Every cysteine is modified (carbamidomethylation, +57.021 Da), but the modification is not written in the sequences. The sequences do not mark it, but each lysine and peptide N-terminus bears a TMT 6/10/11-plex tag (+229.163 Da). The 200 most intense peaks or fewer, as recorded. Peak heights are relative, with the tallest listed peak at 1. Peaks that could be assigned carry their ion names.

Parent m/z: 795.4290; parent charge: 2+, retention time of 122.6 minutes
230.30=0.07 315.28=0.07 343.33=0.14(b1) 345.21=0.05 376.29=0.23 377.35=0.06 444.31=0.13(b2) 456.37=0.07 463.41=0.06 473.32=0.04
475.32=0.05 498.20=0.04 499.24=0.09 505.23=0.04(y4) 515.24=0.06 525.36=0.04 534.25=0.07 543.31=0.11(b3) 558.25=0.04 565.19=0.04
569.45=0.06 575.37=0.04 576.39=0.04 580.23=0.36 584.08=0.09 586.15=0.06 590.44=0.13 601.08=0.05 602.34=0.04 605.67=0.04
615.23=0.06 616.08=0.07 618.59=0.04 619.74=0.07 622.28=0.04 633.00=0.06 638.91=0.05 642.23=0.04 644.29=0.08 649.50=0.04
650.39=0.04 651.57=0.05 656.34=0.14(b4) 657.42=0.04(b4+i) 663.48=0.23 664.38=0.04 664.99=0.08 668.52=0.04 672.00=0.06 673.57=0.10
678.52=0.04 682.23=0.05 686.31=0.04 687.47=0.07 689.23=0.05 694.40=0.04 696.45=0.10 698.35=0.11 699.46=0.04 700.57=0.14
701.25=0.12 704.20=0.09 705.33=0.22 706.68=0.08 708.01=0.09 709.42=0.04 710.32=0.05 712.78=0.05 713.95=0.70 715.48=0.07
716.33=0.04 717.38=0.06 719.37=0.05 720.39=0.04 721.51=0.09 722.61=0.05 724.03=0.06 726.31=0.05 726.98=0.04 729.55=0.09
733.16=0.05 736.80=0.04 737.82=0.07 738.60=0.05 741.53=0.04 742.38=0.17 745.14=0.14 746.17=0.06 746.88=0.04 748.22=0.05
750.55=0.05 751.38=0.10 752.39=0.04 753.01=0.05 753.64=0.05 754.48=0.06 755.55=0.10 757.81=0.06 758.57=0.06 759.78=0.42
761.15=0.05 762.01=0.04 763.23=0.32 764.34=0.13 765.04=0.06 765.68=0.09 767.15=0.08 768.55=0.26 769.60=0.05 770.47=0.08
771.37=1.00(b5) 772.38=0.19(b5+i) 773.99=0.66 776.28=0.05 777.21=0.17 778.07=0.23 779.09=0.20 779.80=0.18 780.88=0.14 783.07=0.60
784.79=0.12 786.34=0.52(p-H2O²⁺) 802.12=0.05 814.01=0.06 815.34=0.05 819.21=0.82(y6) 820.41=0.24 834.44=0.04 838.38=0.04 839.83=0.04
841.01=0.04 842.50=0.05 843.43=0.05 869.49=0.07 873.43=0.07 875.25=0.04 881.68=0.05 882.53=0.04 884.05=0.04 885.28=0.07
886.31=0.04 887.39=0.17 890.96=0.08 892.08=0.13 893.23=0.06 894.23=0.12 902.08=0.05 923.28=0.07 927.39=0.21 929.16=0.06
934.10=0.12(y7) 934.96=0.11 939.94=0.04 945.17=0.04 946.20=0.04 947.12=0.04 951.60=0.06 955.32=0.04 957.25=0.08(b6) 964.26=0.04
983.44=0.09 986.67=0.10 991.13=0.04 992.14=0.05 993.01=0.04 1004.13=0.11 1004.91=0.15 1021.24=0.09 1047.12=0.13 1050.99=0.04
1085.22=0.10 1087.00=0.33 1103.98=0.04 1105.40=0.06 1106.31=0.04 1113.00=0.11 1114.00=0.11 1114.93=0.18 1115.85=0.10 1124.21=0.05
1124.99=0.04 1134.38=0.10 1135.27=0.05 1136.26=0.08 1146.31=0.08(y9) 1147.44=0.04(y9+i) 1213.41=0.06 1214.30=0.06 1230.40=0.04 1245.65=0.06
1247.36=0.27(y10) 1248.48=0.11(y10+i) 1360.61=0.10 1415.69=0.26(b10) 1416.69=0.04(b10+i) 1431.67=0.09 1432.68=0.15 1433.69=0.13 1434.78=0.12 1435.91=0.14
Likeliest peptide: LTVLDWQQSDR
Assignment confidence: 99%
Mods: only the fixed ones
Chemical formula: C67[13C]4H113N18[15N]O22
Matched intensity: 20%
Protein match: Transcription elongation factor, mitochondrial (TEFM, Q96QE5)
Location: 189-199
Taxon: Homo sapiens
Precursor neutral mass: 1588.843 Da
Order not shown by the fragments: Q8-D10

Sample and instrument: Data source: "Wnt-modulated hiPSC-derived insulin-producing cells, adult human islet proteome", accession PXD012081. The sample is from Homo sapiens. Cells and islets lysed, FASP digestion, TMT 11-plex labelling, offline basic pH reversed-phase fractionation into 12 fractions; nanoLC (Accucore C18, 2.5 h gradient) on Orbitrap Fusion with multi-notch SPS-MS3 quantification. Sample details: run type: fraction series; material: hiPSC-derived pancreatic endocrine cells and adult pancreatic islets (mixed in TMT pool); extract: basic pH reversed-phase peptide fraction. Digestion: trypsin. Fragmentation: CID; instrument: Orbitrap Fusion. Fragment m/z values are accurate only to about 0.5.